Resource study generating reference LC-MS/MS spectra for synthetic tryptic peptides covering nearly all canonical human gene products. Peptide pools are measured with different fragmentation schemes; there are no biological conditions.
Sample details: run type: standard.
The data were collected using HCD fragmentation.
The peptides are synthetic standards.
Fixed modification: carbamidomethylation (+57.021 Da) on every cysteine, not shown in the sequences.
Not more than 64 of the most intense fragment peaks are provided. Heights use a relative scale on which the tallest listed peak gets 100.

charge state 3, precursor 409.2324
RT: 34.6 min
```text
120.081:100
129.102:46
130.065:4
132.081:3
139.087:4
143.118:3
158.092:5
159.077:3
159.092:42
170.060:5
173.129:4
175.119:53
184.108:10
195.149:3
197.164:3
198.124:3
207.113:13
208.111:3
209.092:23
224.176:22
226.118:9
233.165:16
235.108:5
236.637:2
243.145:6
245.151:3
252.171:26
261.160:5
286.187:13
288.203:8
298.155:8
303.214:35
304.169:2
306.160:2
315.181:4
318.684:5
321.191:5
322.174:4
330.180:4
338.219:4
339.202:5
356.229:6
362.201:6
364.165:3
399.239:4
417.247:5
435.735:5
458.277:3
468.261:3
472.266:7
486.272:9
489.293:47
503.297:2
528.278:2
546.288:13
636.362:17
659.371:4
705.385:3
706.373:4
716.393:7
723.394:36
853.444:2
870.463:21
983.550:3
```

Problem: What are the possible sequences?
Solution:
1) NKLFSFWKR (secure)

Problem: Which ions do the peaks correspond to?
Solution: 120.081 = Imm-F | 158.092 = y1-NH3 | 159.092 = Imm-W | 175.119 = y1 | 207.113 = internal-FS-CO | 226.118 = b2-NH3 | 233.165 = internal-LF-CO | 235.108 = internal-FS | 236.637 = y3-NH3++ | 243.145 = b2 | 245.151 = y3++ | 261.160 = internal-LF | 286.187 = y2-NH3 | 303.214 = y2 | 315.181 = internal-WK | 318.684 = y4++ | 338.219 = b3-H2O | 339.202 = b3-NH3 | 356.229 = b3 | 362.201 = y5++ | 435.735 = y6++ | 472.266 = y3-NH3 | 486.272 = b4-NH3 | 489.293 = y3 | 503.297 = b4 | 636.362 = y4 | 705.385 = y5-H2O | 706.373 = y5-NH3 | 723.394 = y5 | 870.463 = y6 | 983.550 = y7

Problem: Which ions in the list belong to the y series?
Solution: y1, y2, y3, y4, y5, y6 and y7.

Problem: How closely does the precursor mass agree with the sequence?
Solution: The theoretical m/z is 409.2329, which gives an error of -1.1 ppm.

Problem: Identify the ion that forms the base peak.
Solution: m/z: 120.081 | Ion: Imm-F | Description: the immonium ion of phenylalanine